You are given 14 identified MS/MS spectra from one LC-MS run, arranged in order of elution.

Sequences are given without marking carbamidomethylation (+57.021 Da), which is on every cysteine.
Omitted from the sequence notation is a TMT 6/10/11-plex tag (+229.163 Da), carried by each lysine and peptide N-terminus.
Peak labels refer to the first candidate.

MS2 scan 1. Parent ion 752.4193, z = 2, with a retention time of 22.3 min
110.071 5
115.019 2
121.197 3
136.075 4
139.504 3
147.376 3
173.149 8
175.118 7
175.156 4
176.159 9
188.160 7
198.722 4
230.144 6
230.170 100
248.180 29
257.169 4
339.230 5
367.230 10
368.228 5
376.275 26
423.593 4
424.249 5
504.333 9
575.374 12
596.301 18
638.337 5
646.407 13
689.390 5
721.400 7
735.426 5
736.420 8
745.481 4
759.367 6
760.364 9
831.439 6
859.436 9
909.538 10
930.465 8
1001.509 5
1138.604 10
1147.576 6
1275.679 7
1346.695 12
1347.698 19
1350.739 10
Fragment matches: 110.071: imm(H), 136.075: imm(Y), 230.170: cleaved tag, 339.230: a1+, 367.230: b1+, 376.275: y1+, 424.249: b2+, 504.333: y2+, 575.374: y3+, 596.301: b4+, 646.407: y4+, 745.481: y5+, 759.367: b5+
Putative IDs:
- HGGDYVAAQK [0.99]
Modifications: only the fixed ones
Taxon: Mus musculus

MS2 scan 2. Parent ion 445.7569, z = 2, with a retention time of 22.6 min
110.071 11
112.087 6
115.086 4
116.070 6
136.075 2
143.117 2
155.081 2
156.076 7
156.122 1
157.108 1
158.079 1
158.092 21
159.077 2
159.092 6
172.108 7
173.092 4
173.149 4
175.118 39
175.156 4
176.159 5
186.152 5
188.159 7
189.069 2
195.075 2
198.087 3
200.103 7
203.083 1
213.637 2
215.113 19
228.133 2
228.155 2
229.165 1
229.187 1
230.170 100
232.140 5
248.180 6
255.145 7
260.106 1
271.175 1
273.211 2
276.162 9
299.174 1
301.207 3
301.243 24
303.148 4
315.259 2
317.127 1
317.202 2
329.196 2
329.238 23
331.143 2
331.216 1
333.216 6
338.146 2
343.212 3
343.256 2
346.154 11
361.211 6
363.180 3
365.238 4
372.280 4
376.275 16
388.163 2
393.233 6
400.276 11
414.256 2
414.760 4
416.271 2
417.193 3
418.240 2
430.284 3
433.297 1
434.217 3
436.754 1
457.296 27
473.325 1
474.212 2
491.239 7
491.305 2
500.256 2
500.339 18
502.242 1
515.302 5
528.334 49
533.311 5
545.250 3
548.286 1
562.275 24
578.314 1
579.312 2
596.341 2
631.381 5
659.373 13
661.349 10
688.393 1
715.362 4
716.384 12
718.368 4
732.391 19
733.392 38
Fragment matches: 112.087: imm(R-NH3), 157.108: y1-H2O+, 158.092: y1-NH3+, 175.118: y1+, 189.069: internal MG, 200.103: internal AGA, 203.083: internal AM, 215.113: y2-NH3+, 230.170: cleaved tag, 232.140: y2+, 260.106: internal GAM, 301.243: a1+, 317.127: internal GAMG, 329.238: b1+, 331.143: internal AGAM, 346.154: y3-NH3+, 363.180: y3+, 372.280: a2+, 400.276: b2+, 417.193: y4-NH3+, 434.217: y4+, 436.754: parent-H2O++, 457.296: b3+, 474.212: y5-NH3+, 491.239: y5+, 500.339: a4+, 528.334: b4+, 545.250: y6-NH3+, 562.275: y6+, 631.381: a5+, 659.373: b5+
Putative IDs:
- VAGAMGR [0.99]
Modifications: only the fixed ones
Taxon: Mus musculus

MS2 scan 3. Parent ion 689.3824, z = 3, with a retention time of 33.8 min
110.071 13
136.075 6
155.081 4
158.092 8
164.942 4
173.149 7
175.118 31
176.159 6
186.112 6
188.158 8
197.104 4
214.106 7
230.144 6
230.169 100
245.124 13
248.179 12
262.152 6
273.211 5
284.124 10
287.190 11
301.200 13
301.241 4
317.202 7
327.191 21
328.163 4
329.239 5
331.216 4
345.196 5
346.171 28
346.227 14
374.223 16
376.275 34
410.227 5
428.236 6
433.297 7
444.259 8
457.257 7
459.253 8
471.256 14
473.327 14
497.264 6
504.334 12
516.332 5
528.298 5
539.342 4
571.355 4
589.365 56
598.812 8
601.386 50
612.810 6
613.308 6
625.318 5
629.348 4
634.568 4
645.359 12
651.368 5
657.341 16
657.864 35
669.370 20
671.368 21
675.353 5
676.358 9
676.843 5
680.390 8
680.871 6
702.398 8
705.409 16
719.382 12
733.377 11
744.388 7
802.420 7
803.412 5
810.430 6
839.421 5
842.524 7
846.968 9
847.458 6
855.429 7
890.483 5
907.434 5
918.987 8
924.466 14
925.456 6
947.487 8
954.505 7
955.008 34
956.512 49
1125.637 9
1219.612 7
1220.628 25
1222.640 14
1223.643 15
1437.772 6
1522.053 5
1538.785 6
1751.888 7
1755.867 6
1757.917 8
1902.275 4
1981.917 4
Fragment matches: 230.169: cleaved tag, 284.124: internal PGE, 287.190: b1+, 301.200: y4++, 346.227: a2+, 374.223: b2+, 376.275: y1+, 471.256: b8++, 504.334: y3+, 528.298: b4+, 601.386: y4+, 612.810: b11++, 613.308: b11++ isotope, 629.348: a5+, 657.341: b5+, 676.843: b13++, 705.409: y13++, 733.377: b14++, 810.430: b16++, 842.524: y7+, 846.968: y16++, 890.483: y17++, 924.466: b8-NH3+, 1125.637: y10+
Putative IDs:
- GSPGEAGRPGEAGLPGAK [0.99]
Modifications: only the fixed ones

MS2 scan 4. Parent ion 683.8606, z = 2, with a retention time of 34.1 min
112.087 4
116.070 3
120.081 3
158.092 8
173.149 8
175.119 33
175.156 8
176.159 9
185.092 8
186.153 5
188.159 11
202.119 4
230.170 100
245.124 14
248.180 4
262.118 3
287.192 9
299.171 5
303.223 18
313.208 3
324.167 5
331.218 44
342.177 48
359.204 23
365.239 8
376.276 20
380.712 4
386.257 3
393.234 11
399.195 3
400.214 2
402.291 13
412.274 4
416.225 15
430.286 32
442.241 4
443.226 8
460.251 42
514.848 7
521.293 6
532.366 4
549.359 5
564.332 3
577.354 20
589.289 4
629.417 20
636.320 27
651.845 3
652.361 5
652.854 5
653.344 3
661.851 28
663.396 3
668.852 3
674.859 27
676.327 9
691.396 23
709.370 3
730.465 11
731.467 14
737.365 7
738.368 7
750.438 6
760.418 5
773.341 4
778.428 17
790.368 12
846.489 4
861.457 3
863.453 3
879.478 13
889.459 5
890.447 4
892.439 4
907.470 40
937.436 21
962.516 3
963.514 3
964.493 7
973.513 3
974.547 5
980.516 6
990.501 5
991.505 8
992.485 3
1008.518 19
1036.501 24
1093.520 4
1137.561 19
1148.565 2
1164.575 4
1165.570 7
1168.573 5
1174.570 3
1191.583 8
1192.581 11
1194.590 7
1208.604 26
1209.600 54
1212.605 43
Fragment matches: 112.087: imm(R-NH3), 120.081: imm(F), 158.092: y1-NH3+, 175.119: y1+, 185.092: internal PS, 230.170: cleaved tag, 245.124: y2-NH3+, 262.118: internal FN, 303.223: a1+, 331.218: b1+, 342.177: y3-NH3+, 359.204: y3+, 402.291: a2+, 412.274: b2-H2O+, 430.286: b2+, 442.241: y4-H2O+, 443.226: y4-NH3+, 460.251: y4+, 549.359: a3+, 577.354: b3+, 589.289: y5+, 674.859: parent-H2O++, 676.327: y6+, 691.396: b4+, 750.438: a5+, 760.418: b5-H2O+, 773.341: y7-NH3+, 778.428: b5+, 790.368: y7+, 879.478: a6+, 889.459: b6-H2O+, 890.447: b6-NH3+, 907.470: b6+, 937.436: y8+, 990.501: b7-H2O+, 1008.518: b7+, 1036.501: y9+
Putative IDs:
- TVFNSETPSR [0.99]
Modifications: only the fixed ones
Taxon: Mus musculus
Further peaks fit a co-eluting peptide: YQDTPGVK, charge 2, m/z 683.39; its peaks: 376.276: y1+, 521.293: b2+, 532.366: y3+, 629.417: y4+, 636.320: b3+, 730.465: y5+, 737.365: b4+

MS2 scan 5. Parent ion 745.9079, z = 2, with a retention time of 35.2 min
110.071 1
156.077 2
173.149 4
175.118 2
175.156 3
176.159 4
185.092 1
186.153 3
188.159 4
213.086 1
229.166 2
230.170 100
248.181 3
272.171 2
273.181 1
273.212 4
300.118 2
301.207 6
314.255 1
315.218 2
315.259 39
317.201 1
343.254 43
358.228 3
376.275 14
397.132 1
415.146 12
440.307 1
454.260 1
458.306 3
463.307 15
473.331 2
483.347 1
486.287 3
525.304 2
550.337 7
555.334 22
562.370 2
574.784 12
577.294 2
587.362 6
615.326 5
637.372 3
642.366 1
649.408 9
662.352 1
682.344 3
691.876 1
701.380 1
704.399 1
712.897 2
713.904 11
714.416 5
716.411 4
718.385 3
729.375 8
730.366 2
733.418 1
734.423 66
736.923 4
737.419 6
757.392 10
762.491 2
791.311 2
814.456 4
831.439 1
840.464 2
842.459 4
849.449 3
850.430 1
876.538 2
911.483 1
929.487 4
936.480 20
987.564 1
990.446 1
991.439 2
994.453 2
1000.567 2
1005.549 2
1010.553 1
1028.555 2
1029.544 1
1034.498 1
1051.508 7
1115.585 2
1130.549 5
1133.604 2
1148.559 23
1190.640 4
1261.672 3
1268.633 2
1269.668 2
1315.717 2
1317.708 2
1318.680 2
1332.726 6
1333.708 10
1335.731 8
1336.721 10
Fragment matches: 185.092: internal PS, 213.086: internal PD, 230.170: cleaved tag, 300.118: internal PDS, 315.259: a1+, 343.254: b1+, 376.275: y1+, 415.146: internal PDSD, 440.307: b2+, 463.307: y2+, 550.337: y3+, 555.334: b3+, 574.784: y9++, 637.372: y4+, 642.366: b4+, 716.411: y5-H2O+, 734.423: y5+, 757.392: b5+, 831.439: y6-H2O+, 849.449: y6+, 936.480: y7+, 1051.508: y8+, 1130.549: y9-H2O+, 1148.559: y9+
Putative IDs:
- IPDSDPSSSK [0.99]
Modifications: only the fixed ones
Taxon: Homo sapiens
Further peaks fit a co-eluting peptide: AGQENISVSK, charge 2, m/z 745.93; its peaks: 358.228: b2+, 486.287: b3+, 615.326: b4+, 649.408: y4+, 729.375: b5+, 762.491: y5+, 842.459: b6+, 876.538: y6+, 929.487: b7+, 1028.555: b8+, 1115.585: b9+

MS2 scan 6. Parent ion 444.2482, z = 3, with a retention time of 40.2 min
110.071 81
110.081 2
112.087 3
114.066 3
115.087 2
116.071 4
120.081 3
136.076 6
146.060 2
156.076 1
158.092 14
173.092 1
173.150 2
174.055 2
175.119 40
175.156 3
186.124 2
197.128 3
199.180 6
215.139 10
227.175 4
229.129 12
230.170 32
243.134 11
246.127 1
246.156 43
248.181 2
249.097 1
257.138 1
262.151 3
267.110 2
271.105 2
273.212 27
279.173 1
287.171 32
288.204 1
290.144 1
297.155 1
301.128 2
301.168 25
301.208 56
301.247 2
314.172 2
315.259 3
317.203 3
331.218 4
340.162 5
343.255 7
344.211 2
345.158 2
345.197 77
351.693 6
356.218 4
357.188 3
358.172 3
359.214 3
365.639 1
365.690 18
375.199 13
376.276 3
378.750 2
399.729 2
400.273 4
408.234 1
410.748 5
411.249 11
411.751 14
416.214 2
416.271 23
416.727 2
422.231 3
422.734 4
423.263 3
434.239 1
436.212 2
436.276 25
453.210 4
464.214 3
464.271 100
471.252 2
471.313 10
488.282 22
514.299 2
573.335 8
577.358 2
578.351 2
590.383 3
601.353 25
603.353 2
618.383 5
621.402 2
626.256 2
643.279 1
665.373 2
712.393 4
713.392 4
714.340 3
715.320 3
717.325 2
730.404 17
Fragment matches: 110.071: imm(H), 112.087: imm(R-NH3), 136.076: imm(Y), 158.092: y1-NH3+, 175.119: y1+, 199.180: internal LL-CO, 215.139: internal EL-CO, 227.175: internal LL, 229.129: y2-NH3+, 230.170: cleaved tag, 243.134: internal EL, 246.156: y2+, 249.097: internal HE-H2O, 267.110: internal HE, 273.212: a1+, 301.128: internal YH, 301.168: b3++, 301.208: b1+, 314.172: internal LEA, 356.218: internal ELL, 357.188: y3-H2O+, 358.172: y3-NH3+, 365.690: b4++, 375.199: y3+, 422.231: b5++, 434.239: y7++, 436.276: a2+, 464.271: b2+, 471.252: y4-NH3+, 488.282: y4+, 573.335: a3+, 712.393: y6-H2O+, 730.404: y6+
Putative IDs:
- AYHELLEAR [0.99]
Modifications: only the fixed ones
Taxon: Mus musculus

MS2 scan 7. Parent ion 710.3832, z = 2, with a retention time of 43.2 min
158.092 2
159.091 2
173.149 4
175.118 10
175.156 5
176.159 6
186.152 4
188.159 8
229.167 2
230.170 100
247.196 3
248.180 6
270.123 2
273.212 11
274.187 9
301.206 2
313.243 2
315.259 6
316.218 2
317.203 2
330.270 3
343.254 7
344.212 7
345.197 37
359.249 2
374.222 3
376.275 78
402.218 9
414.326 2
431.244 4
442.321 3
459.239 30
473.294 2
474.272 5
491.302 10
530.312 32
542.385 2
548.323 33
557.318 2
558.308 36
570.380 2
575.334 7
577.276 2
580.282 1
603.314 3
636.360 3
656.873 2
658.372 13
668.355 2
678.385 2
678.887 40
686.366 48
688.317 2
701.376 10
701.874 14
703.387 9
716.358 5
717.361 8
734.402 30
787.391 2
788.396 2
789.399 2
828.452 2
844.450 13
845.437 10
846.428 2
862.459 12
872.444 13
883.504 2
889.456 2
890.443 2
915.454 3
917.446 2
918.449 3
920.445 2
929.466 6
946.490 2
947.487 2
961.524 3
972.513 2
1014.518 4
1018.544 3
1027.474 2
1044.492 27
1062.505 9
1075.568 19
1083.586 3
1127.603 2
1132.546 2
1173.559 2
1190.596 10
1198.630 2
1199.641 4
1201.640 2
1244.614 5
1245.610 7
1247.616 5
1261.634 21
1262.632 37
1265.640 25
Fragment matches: 159.091: imm(W), 230.170: cleaved tag, 317.203: a1+, 345.197: b1+, 359.249: y1-NH3+, 374.222: a2+, 376.275: y1+, 402.218: b2+, 431.244: a3+, 459.239: b3+, 473.294: y2-H2O+, 474.272: y2-NH3+, 491.302: y2+, 530.312: y3-H2O+, 548.323: y3+, 558.308: b4+, 658.372: a5+, 668.355: b5-H2O+, 686.366: b5+, 701.376: parent-H2O++, 701.874: parent-NH3++, 734.402: y4+, 844.450: y5-H2O+, 845.437: y5-NH3+, 862.459: y5+, 872.444: b6+, 929.466: b7+, 961.524: y6+, 1018.544: y7+, 1027.474: b8-NH3+, 1044.492: b8+, 1075.568: y8+
Putative IDs:
- DGGVQWGDK [0.99]
Modifications: only the fixed ones
Taxon: Mus musculus

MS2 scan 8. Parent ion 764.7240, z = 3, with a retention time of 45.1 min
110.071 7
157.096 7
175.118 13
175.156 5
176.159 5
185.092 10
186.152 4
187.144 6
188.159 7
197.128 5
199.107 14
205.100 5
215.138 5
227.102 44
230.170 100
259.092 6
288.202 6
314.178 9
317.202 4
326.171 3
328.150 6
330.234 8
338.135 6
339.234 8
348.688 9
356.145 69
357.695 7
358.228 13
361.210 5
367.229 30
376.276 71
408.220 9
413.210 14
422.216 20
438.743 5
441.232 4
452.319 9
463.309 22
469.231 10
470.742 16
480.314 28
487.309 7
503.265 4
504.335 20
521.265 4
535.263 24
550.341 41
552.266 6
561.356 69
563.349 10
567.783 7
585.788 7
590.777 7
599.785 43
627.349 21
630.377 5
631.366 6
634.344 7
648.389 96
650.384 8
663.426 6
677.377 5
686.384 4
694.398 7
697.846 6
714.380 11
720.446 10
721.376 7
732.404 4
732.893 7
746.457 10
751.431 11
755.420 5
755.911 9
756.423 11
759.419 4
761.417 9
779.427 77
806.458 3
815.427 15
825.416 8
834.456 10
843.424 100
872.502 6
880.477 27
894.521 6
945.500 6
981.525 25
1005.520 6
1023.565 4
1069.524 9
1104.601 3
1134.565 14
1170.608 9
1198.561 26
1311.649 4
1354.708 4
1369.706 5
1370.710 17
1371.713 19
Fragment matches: 110.071: imm(H), 187.144: internal IT-CO, 197.128: internal IT-H2O, 199.107: internal EP-CO, 215.138: internal IT, 227.102: internal EP, 230.170: cleaved tag, 259.092: internal EE, 314.178: b3++, 338.135: internal EPE-H2O, 339.234: a1+, 348.688: b4-H2O++, 356.145: internal EPE, 357.695: b4++, 367.229: b1+, 376.276: y1+, 413.210: b5-H2O++, 422.216: b5++, 452.319: a2+, 469.231: internal PEEI, 470.742: b6++, 480.314: b2+, 487.309: y2-NH3+, 504.335: y2+, 535.263: b7++, 561.356: y3+, 563.349: b3-CH4SO+, 590.777: b8-H2O++, 599.785: b8++, 627.349: b3+, 630.377: y4-H2O+, 631.366: y4-NH3+, 648.389: y4+, 650.384: b4-CH4SO+, 686.384: a4+, 697.846: b10-H2O++, 714.380: b4+, 761.417: y5-H2O+, 779.427: y5+, 815.427: a5+, 825.416: b5-H2O+, 843.424: b5+, 880.477: y6+, 981.525: y7+, 1005.520: b7-CH4SO+, 1069.524: b7+, 1134.565: b8-CH4SO+, 1198.561: b8+, 1311.649: b9+
Putative IDs:
- HIM(+15.99)SEPEEITTMSGQK [0.99]
Modifications: oxidation on M3

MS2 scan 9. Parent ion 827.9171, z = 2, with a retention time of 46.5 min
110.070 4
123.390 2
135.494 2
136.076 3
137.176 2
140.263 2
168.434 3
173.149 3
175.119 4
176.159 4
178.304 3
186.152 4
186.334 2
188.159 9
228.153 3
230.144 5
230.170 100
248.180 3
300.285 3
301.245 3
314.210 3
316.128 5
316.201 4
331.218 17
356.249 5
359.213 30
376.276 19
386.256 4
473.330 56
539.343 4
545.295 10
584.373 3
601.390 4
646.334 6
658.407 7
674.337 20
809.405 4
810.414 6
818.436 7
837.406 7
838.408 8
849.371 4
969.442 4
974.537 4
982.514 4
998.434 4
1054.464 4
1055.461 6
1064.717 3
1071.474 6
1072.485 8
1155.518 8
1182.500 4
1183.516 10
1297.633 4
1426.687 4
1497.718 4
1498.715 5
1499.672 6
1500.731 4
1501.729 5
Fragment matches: 136.076: imm(Y), 230.170: cleaved tag, 331.218: a1+, 359.213: b1+, 376.276: y1+, 473.330: y2+, 545.295: b2+, 601.390: y3+, 646.334: a3+, 658.407: y4+, 674.337: b3+, 809.405: a4+, 818.436: y5+, 837.406: b4+, 1054.464: b6+, 1182.500: b7+
Putative IDs:
- EWEYCGQPK [0.99]
Modifications: only the fixed ones
Taxon: Mus musculus

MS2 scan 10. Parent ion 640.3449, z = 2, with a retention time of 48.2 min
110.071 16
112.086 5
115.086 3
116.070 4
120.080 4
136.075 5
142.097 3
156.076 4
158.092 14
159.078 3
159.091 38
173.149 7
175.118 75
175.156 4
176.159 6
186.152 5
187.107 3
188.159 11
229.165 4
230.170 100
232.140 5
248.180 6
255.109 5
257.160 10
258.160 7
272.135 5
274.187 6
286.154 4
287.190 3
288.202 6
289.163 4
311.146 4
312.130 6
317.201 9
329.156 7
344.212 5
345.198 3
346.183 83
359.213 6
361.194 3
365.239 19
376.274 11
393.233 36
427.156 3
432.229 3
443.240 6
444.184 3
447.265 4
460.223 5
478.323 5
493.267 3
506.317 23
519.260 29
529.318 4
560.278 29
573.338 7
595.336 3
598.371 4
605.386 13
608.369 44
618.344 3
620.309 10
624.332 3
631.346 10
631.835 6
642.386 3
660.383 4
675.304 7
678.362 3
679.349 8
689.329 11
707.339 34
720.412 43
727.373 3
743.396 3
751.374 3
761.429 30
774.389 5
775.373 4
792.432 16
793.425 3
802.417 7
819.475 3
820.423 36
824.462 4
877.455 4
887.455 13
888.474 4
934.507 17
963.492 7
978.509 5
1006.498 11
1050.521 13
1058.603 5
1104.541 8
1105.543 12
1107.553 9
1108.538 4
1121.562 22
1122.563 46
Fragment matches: 112.086: imm(R-NH3), 158.092: y1-NH3+, 159.091: imm(W), 175.118: y1+, 230.170: cleaved tag, 257.160: y2-NH3+, 274.187: y2+, 317.201: b1+, 443.240: y3-NH3+, 519.260: b3+, 620.309: b4+, 631.346: parent-H2O++, 631.835: parent-NH3++, 660.383: y5+, 679.349: a5+, 689.329: b5-H2O+, 707.339: b5+, 761.429: y6+, 792.432: a6+, 802.417: b6-H2O+, 820.423: b6+, 963.492: y8+, 978.509: a7+, 1006.498: b7+
Putative IDs:
- SSDTSLWVR [0.99]
Modifications: only the fixed ones

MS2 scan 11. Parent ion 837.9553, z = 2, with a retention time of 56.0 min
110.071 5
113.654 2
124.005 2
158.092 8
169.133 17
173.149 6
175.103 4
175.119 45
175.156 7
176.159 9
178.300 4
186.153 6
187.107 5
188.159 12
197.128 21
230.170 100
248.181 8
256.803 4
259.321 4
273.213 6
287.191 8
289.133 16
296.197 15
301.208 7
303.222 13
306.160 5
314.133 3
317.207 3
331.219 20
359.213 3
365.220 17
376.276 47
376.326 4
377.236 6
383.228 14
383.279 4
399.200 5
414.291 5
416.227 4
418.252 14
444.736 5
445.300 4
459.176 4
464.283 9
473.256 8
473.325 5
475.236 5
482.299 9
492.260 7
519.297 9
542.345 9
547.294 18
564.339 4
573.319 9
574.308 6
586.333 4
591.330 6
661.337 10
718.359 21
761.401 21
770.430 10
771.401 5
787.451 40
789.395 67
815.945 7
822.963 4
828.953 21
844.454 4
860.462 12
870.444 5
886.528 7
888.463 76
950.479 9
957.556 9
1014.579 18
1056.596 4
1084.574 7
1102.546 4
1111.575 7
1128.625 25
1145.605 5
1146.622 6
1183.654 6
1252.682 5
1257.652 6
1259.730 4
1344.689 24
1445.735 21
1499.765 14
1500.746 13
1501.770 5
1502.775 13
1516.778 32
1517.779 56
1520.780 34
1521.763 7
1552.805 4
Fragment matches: 158.092: y1-NH3+, 169.133: internal VP-CO, 175.119: y1+, 187.107: internal VS, 197.128: internal VP, 230.170: cleaved tag, 289.133: y2-NH3+, 296.197: internal VPV, 303.222: a1+, 306.160: y2+, 331.219: b1+, 383.228: internal PVVS, 418.252: b2+, 475.236: y4-NH3+, 482.299: internal PVVSV, 492.260: y4+, 519.297: a3+, 547.294: b3+, 573.319: y5-H2O+, 574.308: y5-NH3+, 591.330: y5+, 661.337: b4+, 718.359: b5+, 761.401: a6+, 770.430: y7-NH3+, 787.451: y7+, 789.395: b6+, 828.953: parent-H2O++, 886.528: y8+, 888.463: b7+, 957.556: y9+, 1014.579: y10+, 1128.625: y11+, 1183.654: b10+, 1252.682: b11-H2O+, 1344.689: y13+
Putative IDs:
- TSENGAVPVVSVMR [0.99]
Modifications: only the fixed ones
Taxon: Mus musculus

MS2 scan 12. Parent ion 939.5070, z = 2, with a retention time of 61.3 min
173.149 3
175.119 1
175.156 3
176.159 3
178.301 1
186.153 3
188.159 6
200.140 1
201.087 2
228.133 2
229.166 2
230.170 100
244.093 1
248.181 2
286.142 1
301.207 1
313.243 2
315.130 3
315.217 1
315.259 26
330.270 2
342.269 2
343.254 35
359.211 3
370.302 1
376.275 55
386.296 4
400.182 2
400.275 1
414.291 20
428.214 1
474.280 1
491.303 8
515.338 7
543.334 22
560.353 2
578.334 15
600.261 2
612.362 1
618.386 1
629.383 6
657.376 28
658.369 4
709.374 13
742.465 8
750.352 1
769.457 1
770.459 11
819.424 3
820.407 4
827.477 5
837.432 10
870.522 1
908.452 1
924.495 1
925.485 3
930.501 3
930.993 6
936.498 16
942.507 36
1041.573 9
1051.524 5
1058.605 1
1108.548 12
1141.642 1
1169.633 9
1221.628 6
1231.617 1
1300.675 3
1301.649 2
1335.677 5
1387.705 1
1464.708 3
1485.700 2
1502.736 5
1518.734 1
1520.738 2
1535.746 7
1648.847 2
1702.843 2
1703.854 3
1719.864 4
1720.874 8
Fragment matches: 200.140: internal NL-CO, 201.087: internal AE, 228.133: internal NL, 230.170: cleaved tag, 244.093: internal EN, 286.142: internal LGD, 315.130: internal AEN, 315.259: a1+, 343.254: b1+, 376.275: y1+, 386.296: a2+, 400.182: internal NLGD, 414.291: b2+, 428.214: internal AENL, 474.280: y2-NH3+, 491.303: y2+, 515.338: a3+, 543.334: b3+, 578.334: y3+, 629.383: a4+, 657.376: b4+, 709.374: y4+, 742.465: a5+, 770.459: b5+, 819.424: y5-H2O+, 820.407: y5-NH3+, 827.477: b6+, 837.432: y5+, 924.495: b7-H2O+, 925.485: b7-NH3+, 930.501: parent-H2O++, 930.993: parent-NH3++, 936.498: y6+, 942.507: b7+, 1041.573: b8+, 1051.524: y7+, 1108.548: y8+, 1141.642: a9+, 1169.633: b9+, 1221.628: y9+, 1300.675: b10+, 1335.677: y10+, 1387.705: b11+, 1464.708: y11+, 1485.700: b12-NH3+, 1502.736: b12+, 1518.734: y12-NH3+, 1535.746: y12+
Putative IDs:
- IAENLGDVQMSDK [0.99]
Modifications: only the fixed ones
Taxon: Mus musculus

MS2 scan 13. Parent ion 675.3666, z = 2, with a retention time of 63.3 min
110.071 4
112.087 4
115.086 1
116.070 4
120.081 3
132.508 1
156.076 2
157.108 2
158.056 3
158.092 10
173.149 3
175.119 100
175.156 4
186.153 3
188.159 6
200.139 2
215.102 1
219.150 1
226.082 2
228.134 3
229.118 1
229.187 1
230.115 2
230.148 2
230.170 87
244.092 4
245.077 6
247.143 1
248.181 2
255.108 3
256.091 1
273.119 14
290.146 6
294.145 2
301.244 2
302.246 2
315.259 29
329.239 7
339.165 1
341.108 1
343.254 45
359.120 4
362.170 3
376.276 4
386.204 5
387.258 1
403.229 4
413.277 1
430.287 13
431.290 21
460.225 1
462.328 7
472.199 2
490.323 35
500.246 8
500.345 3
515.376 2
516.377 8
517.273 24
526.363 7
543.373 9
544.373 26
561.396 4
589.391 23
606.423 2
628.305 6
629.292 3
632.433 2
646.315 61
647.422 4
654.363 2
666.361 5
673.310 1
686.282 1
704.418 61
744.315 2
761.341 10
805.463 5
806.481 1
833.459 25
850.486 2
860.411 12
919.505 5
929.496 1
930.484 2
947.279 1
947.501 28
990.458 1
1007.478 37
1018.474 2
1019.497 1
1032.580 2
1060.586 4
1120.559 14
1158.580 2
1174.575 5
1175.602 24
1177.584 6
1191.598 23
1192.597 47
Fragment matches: 112.087: imm(R-NH3), 120.081: imm(F), 157.108: y1-H2O+, 158.092: y1-NH3+, 175.119: y1+, 200.139: internal NL-CO, 215.102: internal VD, 219.150: internal FV-CO, 226.082: internal EN-H2O, 228.134: internal NL, 229.118: internal LD, 230.170: cleaved tag, 244.092: internal EN, 245.077: internal DE, 247.143: internal FV, 273.119: y2-NH3+, 290.146: y2+, 315.259: a1+, 341.108: internal DEN-H2O, 343.254: b1+, 359.120: internal DEN, 362.170: internal FVD, 386.204: y3-NH3+, 403.229: y3+, 462.328: a2+, 490.323: b2+, 500.246: y4-NH3+, 517.273: y4+, 561.396: a3+, 589.391: b3+, 628.305: y5-H2O+, 629.292: y5-NH3+, 646.315: y5+, 666.361: parent-H2O++, 704.418: b4+, 744.315: y6-NH3+, 761.341: y6+, 805.463: a5+, 833.459: b5+, 860.411: y7+, 919.505: a6+, 929.496: b6-H2O+, 930.484: b6-NH3+, 947.501: b6+, 990.458: y8-NH3+, 1007.478: y8+, 1060.586: b7+, 1158.580: b8-NH3+
Putative IDs:
- LFVDENLDR [0.99]
Modifications: only the fixed ones

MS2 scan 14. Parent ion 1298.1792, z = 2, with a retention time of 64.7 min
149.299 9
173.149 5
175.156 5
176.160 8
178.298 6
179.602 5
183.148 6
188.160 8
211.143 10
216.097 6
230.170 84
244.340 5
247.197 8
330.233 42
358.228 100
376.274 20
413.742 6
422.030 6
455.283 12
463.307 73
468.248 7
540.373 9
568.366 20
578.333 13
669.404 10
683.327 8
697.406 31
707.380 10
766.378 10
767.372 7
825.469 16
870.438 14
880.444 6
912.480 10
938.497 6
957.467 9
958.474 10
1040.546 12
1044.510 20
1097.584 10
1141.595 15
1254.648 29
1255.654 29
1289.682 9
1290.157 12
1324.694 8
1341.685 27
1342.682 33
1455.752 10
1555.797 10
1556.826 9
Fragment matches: 183.148: internal PL-CO, 211.143: internal PL, 216.097: internal QS, 230.170: cleaved tag, 330.233: a1+, 358.228: b1+, 376.274: y1+, 455.283: b2+, 463.307: y2+, 540.373: a3+, 568.366: b3+, 578.333: y3+, 697.406: b4+, 707.380: y4+, 825.469: b5+, 870.438: y5+, 957.467: y6+, 958.474: y6+ isotope, 1040.546: b7+, 1044.510: y7+, 1141.595: b8+, 1254.648: y9+, 1255.654: y9+ isotope, 1289.682: parent-NH3++, 1324.694: b10-NH3+, 1341.685: y10+, 1342.682: y10+ isotope, 1555.797: y12+
Putative IDs:
- QPLEQSQTISPLSSYEDSK [0.99]
Modifications: only the fixed ones

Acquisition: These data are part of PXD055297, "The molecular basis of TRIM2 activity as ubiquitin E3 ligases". Species in the dataset: Homo sapiens and Mus musculus. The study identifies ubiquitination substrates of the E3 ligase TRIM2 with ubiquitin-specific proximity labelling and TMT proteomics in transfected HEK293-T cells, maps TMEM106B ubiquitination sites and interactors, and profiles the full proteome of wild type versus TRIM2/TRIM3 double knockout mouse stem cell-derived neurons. Lysis, reduction/alkylation, SP3 trypsin digestion, TMT isobaric labelling, pooling, offline high pH reversed-phase fractionation; nanoLC C18 with DDA on Orbitrap Fusion Lumos, positive mode. Sample details: method: TMT isobaric labelling, high pH reversed-phase fractionation, nanoLC-MS/MS DDA; fraction: fraction 10. Proteolysis was carried out with trypsin. The spectra were recorded with HCD fragmentation.